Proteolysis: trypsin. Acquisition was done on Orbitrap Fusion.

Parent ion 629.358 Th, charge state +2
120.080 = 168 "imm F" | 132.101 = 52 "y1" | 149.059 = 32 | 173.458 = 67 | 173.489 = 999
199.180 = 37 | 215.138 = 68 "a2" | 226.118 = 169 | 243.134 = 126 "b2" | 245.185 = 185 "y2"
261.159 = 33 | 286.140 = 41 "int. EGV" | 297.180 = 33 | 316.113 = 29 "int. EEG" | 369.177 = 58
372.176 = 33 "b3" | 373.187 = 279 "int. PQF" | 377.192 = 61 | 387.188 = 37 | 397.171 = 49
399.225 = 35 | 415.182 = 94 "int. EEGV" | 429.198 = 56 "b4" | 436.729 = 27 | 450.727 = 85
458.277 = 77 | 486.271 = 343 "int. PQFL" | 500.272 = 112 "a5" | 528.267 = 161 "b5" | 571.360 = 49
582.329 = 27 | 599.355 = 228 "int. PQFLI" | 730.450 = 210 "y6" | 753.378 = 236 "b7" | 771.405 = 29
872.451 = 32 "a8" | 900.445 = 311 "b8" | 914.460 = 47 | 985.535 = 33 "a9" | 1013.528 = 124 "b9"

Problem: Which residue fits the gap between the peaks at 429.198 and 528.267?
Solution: The interval measures 99.069 and matches valine (V), residue mass 99.068.

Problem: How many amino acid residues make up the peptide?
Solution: Length: 11 residues.

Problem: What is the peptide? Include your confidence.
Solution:
* IEEGVPQFLIL, very strong, 99%

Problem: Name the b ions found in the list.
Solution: b2, b3, b4, b5, b7, b8 and b9.